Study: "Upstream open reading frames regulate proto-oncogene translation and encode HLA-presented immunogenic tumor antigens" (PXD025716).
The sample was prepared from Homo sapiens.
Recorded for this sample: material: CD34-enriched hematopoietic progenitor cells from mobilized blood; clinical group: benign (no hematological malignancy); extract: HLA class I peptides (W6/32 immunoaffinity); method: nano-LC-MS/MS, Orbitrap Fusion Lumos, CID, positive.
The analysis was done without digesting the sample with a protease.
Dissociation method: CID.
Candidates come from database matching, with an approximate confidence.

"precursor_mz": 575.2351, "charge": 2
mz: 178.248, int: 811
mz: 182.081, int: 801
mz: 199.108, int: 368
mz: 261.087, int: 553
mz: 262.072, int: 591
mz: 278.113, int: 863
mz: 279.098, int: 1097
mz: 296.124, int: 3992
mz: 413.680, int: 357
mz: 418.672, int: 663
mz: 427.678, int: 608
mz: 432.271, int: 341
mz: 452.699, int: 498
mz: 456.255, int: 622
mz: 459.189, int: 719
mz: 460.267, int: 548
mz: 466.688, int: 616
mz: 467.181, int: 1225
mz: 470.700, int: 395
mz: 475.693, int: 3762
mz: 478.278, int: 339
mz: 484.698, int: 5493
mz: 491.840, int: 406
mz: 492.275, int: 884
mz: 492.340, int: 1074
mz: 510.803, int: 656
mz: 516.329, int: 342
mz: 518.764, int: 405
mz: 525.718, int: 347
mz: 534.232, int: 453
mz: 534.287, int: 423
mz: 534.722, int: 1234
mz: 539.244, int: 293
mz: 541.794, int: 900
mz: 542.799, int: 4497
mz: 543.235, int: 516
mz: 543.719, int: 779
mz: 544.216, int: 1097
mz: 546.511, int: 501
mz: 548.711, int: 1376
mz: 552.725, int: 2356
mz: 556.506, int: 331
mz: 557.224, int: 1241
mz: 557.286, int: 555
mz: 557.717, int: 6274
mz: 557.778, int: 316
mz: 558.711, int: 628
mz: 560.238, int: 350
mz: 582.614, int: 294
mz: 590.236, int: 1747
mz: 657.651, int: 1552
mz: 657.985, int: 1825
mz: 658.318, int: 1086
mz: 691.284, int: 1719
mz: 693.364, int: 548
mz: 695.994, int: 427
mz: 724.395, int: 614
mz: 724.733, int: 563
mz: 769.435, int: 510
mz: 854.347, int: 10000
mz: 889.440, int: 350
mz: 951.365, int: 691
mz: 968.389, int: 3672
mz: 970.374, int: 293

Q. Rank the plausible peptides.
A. GRNDM[Oxidation]TYNY
Probability: 0.99

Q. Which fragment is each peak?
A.
182.081,y1
278.113,y2-H2O
279.098,y2-NH3
296.124,y2
418.672,b7-H2O++
427.678,b7++
459.189,y3
475.693,b8-H2O++
484.698,b8++
543.235,p-CH4SO++
560.238,y4
590.236,b5
691.284,b6
854.347,b7
951.365,b8-NH3
968.389,b8